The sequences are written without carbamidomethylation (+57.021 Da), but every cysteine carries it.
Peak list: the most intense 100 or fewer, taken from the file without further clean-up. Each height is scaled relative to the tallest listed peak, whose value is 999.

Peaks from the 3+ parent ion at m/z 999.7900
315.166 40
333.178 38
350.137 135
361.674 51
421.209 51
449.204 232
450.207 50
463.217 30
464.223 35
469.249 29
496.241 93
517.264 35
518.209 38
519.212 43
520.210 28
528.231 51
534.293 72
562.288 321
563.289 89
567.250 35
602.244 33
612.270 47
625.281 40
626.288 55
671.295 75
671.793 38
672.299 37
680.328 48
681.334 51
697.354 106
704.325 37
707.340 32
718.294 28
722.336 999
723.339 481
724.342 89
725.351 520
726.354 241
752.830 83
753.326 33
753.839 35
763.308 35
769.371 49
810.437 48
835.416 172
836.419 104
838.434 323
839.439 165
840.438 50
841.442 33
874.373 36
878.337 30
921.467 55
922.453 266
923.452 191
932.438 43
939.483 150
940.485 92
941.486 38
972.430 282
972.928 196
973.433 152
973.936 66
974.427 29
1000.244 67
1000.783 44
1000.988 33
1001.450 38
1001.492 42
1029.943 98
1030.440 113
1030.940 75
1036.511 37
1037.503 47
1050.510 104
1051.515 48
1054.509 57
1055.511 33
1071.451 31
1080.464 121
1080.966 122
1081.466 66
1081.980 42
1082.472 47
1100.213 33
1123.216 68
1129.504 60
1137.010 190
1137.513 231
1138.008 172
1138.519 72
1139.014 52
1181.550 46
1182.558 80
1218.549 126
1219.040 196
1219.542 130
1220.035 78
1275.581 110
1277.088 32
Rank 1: GYEVLYLTDPVDQYCMQSLP[Oxidation]EFEGK
Posterior probability: 0.99
Mods: oxidation on P20 | Molecular formula: C134H197N29O45S2 | Error: +0.7 ppm | Bond coverage: 16 of 24 | Neutral mass: 2996.348 Da | Order taken from the database: G1-E3, P10-V11, D12-Q13, P20-F22, E23-K25
Fragment annotation: 722.336 (y6) | 725.351 (b6) | 723.339 (y6 isotope) | 838.434 (b7) | 562.288 (b5) | 972.430 (y16^2+) | 922.453 (y8) | 726.354 (b6 isotope) | 449.204 (b4) | 1137.513 (y19^2+ isotope) | 972.928 (y16^2+ isotope) | 923.452 (y8 isotope) | 1137.010 (y19^2+) | 1138.008 (y19^2+ 2nd isotope) | 835.416 (y7) | 839.439 (b7 isotope) | 973.433 (y16^2+ 2nd isotope) | 939.483 (b8) | 350.137 (b3) | 1218.549 (y20^2+) | 1080.966 (y18^2+ isotope) | 1080.464 (y18^2+) | 1030.440 (y17^2+ isotope) | 697.354 (a6) | 1050.510 (y9) | 836.419 (y7 isotope) | 1029.943 (y17^2+) | 940.485 (b8 isotope) | 724.342 (y6 2nd isotope) | 563.289 (b5 isotope) | 752.830 (y12^2+) | 671.295 (y11^2+) | 1030.940 (y17^2+ 2nd isotope) | 1138.519 (y19^2+ 3rd isotope) | 534.293 (a5) | 973.936 (y16^2+ 3rd isotope) | 1081.466 (y18^2+ 2nd isotope) | 1054.509 (b9) | 921.467 (b8-H2O) | 421.209 (a4) | 361.674 (y6^2+) | 450.207 (b4 isotope) | 840.438 (b7 2nd isotope) | 810.437 (a7) | 1051.515 (y9 isotope) | 1181.550 (y10) | 519.212 (int(P[Oxidation]EFE)) | 315.166 (y3-H2O) | 333.178 (y3) | 671.793 (y11^2+ isotope) | 941.486 (b8 2nd isotope) | 672.299 (y11^2+ 2nd isotope) | 704.325 (y6-H2O) | 874.373 (y14^2+) | 763.308 (int(PVDQYC)) | 841.442 (b7 3rd isotope) | 753.326 (y12^2+ isotope) | 1055.511 (b9 isotope) | 707.340 (b6-H2O) | 463.217 (y4-NH3) | 520.210 (int(P[Oxidation]EFE) isotope)

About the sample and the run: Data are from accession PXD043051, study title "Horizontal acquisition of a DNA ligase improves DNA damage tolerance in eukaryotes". The sample is from Adineta vaga. Sample details: material: whole animal soluble protein extract. Peptides were generated by digestion with trypsin. The experiment used timsTOF Pro as its mass spectrometer.